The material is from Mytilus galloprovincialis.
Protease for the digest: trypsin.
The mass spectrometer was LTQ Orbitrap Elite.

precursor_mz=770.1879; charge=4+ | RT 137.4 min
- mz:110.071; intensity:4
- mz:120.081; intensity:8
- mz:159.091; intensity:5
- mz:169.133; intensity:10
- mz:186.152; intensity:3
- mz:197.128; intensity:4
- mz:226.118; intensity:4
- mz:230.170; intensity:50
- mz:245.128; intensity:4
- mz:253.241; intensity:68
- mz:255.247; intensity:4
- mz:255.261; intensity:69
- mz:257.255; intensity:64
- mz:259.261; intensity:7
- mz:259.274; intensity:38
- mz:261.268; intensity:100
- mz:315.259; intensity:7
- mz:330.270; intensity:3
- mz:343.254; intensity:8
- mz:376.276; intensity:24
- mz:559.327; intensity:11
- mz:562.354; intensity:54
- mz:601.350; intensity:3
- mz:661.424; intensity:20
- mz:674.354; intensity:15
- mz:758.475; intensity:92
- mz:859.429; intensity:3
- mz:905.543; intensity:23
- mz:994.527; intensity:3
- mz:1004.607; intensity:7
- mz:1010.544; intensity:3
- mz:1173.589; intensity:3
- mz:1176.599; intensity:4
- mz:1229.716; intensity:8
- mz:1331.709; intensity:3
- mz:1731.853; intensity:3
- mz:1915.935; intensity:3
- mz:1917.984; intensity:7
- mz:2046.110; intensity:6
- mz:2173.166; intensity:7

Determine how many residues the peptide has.
Residue count: 18.

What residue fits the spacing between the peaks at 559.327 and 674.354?
They sit 115.027 apart, and that matches aspartate (D) (residue mass 115.027).

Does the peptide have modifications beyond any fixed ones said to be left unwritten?
Yes: a TMT 6/10/11-plex tag on the N-terminus, a TMT 6/10/11-plex tag on K7, a TMT 6/10/11-plex tag on K9, carbamidomethylation on C10 and a TMT 6/10/11-plex tag on K18.

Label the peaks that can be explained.
ion	m/z
Imm-F	120.081
Imm-W	159.091
intact tag	230.170
a1	315.259
b1	343.254
y1	376.276
b3	559.327
y2	562.354
y3	661.424
b4	674.354
y4	758.475
b6	859.429
y5	905.543
y6	1004.607
y8	1229.716
b8	1331.709
b13	2173.166

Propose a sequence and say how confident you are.
1. [TMT6plex]-ITDDANK[TMT6plex]DK[TMT6plex]C[Carbamidomethyl]PQVFPVWK[TMT6plex], secure